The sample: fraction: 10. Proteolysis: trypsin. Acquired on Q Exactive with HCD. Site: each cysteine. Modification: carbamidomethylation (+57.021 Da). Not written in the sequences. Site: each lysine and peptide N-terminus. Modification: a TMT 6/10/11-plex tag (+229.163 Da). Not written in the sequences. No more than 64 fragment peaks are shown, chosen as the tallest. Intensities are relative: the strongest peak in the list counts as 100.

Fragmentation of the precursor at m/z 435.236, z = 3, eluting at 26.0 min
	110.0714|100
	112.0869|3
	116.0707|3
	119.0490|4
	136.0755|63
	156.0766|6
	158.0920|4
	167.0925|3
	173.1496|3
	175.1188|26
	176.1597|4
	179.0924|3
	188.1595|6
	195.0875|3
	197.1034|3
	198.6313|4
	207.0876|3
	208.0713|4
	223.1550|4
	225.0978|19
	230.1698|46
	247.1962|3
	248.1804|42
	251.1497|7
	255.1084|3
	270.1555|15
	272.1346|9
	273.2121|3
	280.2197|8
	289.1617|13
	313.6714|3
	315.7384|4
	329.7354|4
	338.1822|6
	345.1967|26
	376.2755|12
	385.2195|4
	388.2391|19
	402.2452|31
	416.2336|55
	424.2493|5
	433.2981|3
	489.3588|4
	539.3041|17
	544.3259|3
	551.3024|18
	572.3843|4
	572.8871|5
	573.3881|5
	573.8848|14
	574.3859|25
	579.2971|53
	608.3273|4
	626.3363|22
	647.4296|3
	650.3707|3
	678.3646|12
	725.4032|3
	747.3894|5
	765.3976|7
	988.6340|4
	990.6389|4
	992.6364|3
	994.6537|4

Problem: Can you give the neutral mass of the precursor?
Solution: Multiplying (m/z − 1.00728) by 3 gives a neutral mass of 1302.686 Da.

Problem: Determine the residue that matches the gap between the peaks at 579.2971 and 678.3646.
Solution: The two peaks differ by 99.0675; this matches valine (V), residue mass 99.0684.

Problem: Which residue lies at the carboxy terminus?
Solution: Arginine (R)

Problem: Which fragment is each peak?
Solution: H immonium = 110.0714, Y immonium = 136.0755, b2 = 416.2336, b3 = 579.2971, whole tag = 230.1698, y3 = 402.2452, y1 = 175.1188, b1 = 345.1967, y5 = 626.3363, SH internal = 225.0978, a2 = 388.2391, a3 = 551.3024, y4 = 539.3041, y4^2+ = 270.1555, y2 = 289.1617, b4 = 678.3646, y2-NH3 = 272.1346, HL internal = 251.1497, b5 = 765.3976, SHL internal = 338.1822, b5-H2O = 747.3894, y1-NH3 = 158.0920, HL-CO internal = 223.1550, y5-H2O = 608.3273, y3-NH3 = 385.2195, R-NH3 immonium = 112.0869, SH-H2O internal = 207.0876, SH-CO internal = 197.1034, y6 = 725.4032, y5^2+ = 313.6714, a4 = 650.3707

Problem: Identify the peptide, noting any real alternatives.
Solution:
#1 DAYVSHLNR 0.99

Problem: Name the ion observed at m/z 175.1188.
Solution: What appears at m/z 175.1188 is y1, namely the last residue (R), charge 1+.

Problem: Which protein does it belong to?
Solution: glutathione-disulfide reductase (GSR, A0A669EB03), residues 130 to 138.

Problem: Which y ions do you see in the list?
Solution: y1, y2, y3, y4, y5 and y6.

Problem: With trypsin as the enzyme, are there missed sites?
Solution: It has none.